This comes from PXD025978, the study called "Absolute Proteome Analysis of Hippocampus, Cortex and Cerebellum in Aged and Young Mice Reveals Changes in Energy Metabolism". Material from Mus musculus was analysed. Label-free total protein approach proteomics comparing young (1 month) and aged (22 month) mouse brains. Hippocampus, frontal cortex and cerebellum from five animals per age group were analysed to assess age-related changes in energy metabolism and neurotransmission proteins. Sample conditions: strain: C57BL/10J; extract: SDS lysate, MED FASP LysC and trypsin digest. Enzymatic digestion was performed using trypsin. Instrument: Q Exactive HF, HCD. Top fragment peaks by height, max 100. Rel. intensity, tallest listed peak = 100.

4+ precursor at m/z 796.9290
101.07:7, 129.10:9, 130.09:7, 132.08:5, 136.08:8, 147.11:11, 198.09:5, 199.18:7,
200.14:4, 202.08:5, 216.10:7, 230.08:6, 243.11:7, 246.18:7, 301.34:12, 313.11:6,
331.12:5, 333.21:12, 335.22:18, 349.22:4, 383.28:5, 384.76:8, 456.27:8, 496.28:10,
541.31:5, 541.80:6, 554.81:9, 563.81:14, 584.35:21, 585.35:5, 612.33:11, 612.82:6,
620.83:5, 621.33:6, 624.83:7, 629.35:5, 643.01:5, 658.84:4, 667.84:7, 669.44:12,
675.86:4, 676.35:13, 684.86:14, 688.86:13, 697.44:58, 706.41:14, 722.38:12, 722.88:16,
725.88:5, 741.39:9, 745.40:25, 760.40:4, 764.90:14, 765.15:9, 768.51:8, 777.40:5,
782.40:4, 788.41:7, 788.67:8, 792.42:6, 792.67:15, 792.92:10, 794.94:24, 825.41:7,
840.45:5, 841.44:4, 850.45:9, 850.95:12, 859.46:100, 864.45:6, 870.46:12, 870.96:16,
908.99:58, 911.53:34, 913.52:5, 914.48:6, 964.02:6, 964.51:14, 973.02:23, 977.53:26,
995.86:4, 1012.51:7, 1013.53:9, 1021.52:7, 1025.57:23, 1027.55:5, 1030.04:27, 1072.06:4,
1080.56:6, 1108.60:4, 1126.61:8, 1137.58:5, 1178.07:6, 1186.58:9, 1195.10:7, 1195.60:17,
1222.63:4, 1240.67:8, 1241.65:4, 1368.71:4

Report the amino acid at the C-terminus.
Lysine [K].

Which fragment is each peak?
imm(Q): 101.07
y1-H2O: 129.10
y1-NH3: 130.09
imm(Y): 136.08
y1: 147.11
int. NT-H2O: 198.09
a2: 199.18
int. SN: 202.08
int. NT: 216.10
int. DN: 230.08
int. NQ: 243.11
y2: 246.18
int. DNT-H2O: 313.11
int. DNT: 331.12
y3: 333.21
b6^2: 349.22
b3: 383.28
b8^2: 456.27
y4: 496.28
b10-H2O^2: 554.81
b10^2: 563.81
b5: 584.35
b11^2: 620.83
b11^2 iso1: 621.33
y11^2: 624.83
a6: 669.44
b12-H2O^2: 675.86
b12-NH3^2: 676.35
b12^2: 684.86
y12^2: 688.86
b6: 697.44
y6: 706.41
b13-NH3^2: 725.88
y13^2: 745.40
parent-H2O^4: 792.42
parent-NH3^4: 792.67
parent-NH3^4 iso1: 792.92
y14^2: 794.94
y15-H2O^2: 850.45
y15-NH3^2: 850.95
y15^2: 859.46
y16^2: 908.99
b8: 911.53
y17-H2O^2: 964.02
y17-NH3^2: 964.51
y17^2: 973.02
y9: 977.53
b27^3: 1013.53
y18-NH3^2: 1021.52
b9: 1025.57
y18^2: 1030.04
y19-NH3^2: 1072.06
y19^2: 1080.56
b10-H2O: 1108.60
y20^2: 1137.58
y21-NH3^2: 1186.58
y21^2: 1195.10
y21^2 iso1: 1195.60
b11: 1240.67
b12: 1368.71

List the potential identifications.
LIRSNLVDNTNQVEVLQRDPSSPLYSVK 99%

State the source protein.
ATP-dependent RNA helicase DDX19A (Ddx19a, Q61655), residues 64 to 91; number of other genes with the same peptide: 1.

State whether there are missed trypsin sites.
2, namely after R3 and R18.

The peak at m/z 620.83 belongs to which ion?
The peak at m/z 620.83 is b11^2: the first 11 residues (LIRSNLVDNTN), charge 2+.